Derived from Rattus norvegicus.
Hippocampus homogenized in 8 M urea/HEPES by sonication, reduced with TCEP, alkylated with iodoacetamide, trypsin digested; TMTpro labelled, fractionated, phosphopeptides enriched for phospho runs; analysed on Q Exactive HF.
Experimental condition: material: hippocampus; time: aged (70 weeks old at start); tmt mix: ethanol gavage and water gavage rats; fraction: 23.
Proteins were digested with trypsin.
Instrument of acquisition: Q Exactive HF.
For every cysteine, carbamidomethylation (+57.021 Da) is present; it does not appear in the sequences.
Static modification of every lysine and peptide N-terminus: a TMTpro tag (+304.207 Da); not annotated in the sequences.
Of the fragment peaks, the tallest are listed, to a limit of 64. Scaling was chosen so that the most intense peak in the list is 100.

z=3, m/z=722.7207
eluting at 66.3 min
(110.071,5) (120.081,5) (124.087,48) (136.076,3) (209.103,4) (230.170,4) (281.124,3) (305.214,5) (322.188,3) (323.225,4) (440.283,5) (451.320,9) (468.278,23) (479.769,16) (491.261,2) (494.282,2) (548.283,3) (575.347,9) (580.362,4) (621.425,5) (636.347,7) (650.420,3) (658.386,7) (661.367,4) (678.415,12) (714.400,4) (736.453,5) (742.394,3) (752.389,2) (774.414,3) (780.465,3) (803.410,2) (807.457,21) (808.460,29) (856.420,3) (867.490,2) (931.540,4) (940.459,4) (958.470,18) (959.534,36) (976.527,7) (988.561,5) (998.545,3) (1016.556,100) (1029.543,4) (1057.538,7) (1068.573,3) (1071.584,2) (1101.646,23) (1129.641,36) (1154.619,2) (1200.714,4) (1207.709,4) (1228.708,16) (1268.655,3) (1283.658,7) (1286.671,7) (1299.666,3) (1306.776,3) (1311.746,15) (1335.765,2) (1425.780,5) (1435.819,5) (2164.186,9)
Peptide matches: {"NWHTDVIEMN(+0.98)GIK": "85%"}
Formula: C84[13C]14H154N20[15N]4O28S
Precursor error: -1.5 ppm
Bond coverage: 7 of 12
Protein match: Active breakpoint cluster region-related protein (Abr, A0A0G2JTR4)
Organism: Rattus norvegicus
Precursor neutral mass: 2165.140 Da
Order not shown by the fragments: N1-H3, T4-D5, I7-E8, G11-I12
Matched peaks:
(110.071,5) [H immonium] (120.081,5) [?] (124.087,48) [?] (136.076,3) [?] (209.103,4) [?] (230.170,4) [?] (281.124,3) [?] (305.214,5) [whole tag] (322.188,3) [?] (323.225,4) [?] (440.283,5) [?] (451.320,9) [y1] (468.278,23) [?] (479.769,16) [?] (491.261,2) [?] (494.282,2) [?] (548.283,3) [?] (575.347,9) [?] (580.362,4) [?] (621.425,5) [y3] (636.347,7) [?] (650.420,3) [?] (658.386,7) [?] (661.367,4) [?] (678.415,12) [?] (714.400,4) [a3] (736.453,5) [y4] (742.394,3) [b3] (752.389,2) [?] (774.414,3) [?] (780.465,3) [?] (803.410,2) [?] (807.457,21) [?] (808.460,29) [?] (856.420,3) [?] (867.490,2) [y5] (931.540,4) [?] (940.459,4) [b5-H2O] (958.470,18) [b5] (959.534,36) [?] (976.527,7) [?] (988.561,5) [?] (998.545,3) [?] (1016.556,100) [?] (1029.543,4) [a6] (1057.538,7) [b6] (1068.573,3) [?] (1071.584,2) [?] (1101.646,23) [?] (1129.641,36) [?] (1154.619,2) [?] (1200.714,4) [?] (1207.709,4) [?] (1228.708,16) [?] (1268.655,3) [?] (1283.658,7) [?] (1286.671,7) [?] (1299.666,3) [b8] (1306.776,3) [?] (1311.746,15) [?] (1335.765,2) [?] (1425.780,5) [?] (1435.819,5) [?] (2164.186,9) [?]